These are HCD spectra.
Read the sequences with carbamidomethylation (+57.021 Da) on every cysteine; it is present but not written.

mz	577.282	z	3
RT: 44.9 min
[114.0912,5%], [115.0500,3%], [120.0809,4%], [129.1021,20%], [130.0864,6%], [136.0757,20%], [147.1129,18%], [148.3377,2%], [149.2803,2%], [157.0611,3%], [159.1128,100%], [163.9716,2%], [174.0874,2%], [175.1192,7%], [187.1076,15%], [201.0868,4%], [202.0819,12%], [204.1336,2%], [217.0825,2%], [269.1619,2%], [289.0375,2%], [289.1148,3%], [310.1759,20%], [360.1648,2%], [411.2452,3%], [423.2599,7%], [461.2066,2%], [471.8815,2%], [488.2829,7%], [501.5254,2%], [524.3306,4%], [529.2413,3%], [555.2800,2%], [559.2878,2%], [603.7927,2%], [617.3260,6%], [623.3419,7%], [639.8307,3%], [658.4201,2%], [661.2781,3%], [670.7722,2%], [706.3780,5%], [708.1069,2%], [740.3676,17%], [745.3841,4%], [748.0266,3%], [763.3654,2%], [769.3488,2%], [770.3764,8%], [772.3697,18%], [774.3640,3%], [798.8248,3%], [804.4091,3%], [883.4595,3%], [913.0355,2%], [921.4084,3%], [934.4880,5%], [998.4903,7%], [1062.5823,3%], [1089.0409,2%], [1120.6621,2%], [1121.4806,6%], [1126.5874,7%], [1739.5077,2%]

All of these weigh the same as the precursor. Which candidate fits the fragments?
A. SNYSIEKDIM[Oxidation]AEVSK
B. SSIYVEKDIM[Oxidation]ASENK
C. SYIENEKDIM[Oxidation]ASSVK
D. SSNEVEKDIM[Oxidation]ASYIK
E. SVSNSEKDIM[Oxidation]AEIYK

E: SVSNSEKDIM[Oxidation]AEIYK.

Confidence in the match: secure, 99%
Marked peaks: 129.1021 y(1)-H2O; 130.0864 y(1)-NH3; 136.0757 immonium Y; 147.1129 y(1); 159.1128 a(2); 174.0874 internal-SN-CO; 187.1076 b(2); 201.0868 internal-AE; 202.0819 internal-SN; 217.0825 internal-SE; 289.1148 internal-SNS; 310.1759 y(2); 423.2599 y(3); 461.2066 internal-IM[Oxidation]AE; 555.2800 y(9)-NH3^2; 623.3419 y(5); 706.3780 y(6)-CH4SO; 740.3676 y(13)-CH4SO^2; 763.3654 y(13)-H2O^2; 770.3764 y(6); 772.3697 y(13)^2; 883.4595 y(7); 934.4880 y(8)-CH4SO; 998.4903 y(8); 1062.5823 y(9)-CH4SO; 1126.5874 y(9)